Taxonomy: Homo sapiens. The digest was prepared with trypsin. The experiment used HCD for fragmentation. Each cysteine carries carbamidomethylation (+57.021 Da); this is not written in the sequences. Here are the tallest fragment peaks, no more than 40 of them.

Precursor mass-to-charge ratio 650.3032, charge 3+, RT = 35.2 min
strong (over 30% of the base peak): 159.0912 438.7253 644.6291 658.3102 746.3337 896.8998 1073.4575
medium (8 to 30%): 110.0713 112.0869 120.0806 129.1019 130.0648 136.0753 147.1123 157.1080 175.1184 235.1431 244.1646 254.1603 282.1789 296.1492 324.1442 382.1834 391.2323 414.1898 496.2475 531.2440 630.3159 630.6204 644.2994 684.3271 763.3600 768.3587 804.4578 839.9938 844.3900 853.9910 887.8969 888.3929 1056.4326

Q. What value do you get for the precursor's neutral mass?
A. Multiplying (m/z − 1.00728) by 3 gives a neutral mass of 1947.888 Da.

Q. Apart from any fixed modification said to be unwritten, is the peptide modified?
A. The answer is no.

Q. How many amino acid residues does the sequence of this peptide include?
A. Length: 15 residues.

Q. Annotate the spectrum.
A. 175.1184 = y1+ | 763.3600 = y6+ | 382.1834 = y6++ | 438.7253 = y7++ | 768.3587 = y12++ | 896.8998 = y14++ | 254.1603 = b2+ | 414.1898 = b3+ | 658.3102 = b5+ | 844.3900 = b6+ | 1073.4575 = b8+ | 887.8969 = b14++ | 157.1080 = y1-H2O+ | 531.2440 = y4-NH3+ | 746.3337 = y6-NH3+ | 888.3929 = y14-NH3++ | 1056.4326 = b8-NH3+ | 630.3159 = a5+ | 644.2994 = prec-H2O+++ | 644.6291 = prec-NH3+++ | 112.0869 = imm R-NH3 | 120.0806 = imm F | 159.0912 = imm W

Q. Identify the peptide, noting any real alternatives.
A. RPCPFWNDISQCGRR
Est. probability: 99%
Next best: nothing close

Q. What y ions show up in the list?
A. y1, y6, y7, y12 and y14.

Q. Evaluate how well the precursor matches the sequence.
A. Since the calculated m/z is 650.3054, the error works out to -3.4 ppm.

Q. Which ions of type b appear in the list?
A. b2, b3, b5, b6, b8 and b14.